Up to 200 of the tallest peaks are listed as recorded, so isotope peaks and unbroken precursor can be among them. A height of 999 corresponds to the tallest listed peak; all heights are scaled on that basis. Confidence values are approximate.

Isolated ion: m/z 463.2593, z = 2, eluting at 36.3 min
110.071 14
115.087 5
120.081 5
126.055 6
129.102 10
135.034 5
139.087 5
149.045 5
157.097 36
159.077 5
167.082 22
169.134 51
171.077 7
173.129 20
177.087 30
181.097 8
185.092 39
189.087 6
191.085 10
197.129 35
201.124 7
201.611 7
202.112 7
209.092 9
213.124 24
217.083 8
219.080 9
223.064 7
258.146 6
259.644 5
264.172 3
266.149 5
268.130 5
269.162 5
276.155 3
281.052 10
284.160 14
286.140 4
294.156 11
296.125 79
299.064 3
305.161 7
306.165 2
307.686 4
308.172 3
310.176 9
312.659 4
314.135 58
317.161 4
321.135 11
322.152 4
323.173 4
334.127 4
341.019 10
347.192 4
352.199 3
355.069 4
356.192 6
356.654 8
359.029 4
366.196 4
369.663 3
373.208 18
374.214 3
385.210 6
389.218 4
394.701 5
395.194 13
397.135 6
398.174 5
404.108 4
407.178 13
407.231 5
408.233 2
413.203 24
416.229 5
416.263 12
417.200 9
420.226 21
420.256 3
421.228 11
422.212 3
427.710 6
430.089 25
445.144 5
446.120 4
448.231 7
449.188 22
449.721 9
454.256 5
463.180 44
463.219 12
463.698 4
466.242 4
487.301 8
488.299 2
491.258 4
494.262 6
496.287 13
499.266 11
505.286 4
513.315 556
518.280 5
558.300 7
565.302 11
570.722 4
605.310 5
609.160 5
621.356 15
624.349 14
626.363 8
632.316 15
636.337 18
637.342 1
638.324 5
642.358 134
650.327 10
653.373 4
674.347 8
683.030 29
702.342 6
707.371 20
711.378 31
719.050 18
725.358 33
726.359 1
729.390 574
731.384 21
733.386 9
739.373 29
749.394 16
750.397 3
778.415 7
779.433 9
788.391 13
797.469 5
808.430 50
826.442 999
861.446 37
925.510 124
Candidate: VPSEPGRLA 0.99
Modifications: none; Precursor error: +1.3 ppm; Matched intensity: 74%; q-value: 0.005; Species: Homo sapiens
Fragment assignments: PS-CO internal 157.10 | PS-H2O internal 167.08 | a2 169.13 | PS internal 185.09 | SE-CO internal 189.09 | b2 197.13 | SE internal 217.08 | b3-H2O 266.15 | b3 284.16 | PSE-H2O internal 296.13 | PSE internal 314.14 | y7-H2O++ 356.19 | a4 385.21 | b4-H2O 395.19 | b4 413.20 | y4 416.26 | precursor-H2O++ 454.26 | y5-NH3 496.29 | y5 513.32 | y6-H2O 624.35 | y6 642.36 | y7-H2O 711.38 | y7 729.39 | y8-H2O 808.43 | y8 826.44 | precursor 925.51

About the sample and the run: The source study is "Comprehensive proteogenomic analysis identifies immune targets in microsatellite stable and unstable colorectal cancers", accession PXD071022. The specimen is from Homo sapiens. Sample details: material: primary tumor tissue (colon); clinical group: colorectal adenocarcinoma; extract: HLA class I peptides (W6/32 immunoprecipitation). No protease digestion was performed before the peptides were measured. The peptides were measured on Orbitrap Ascend.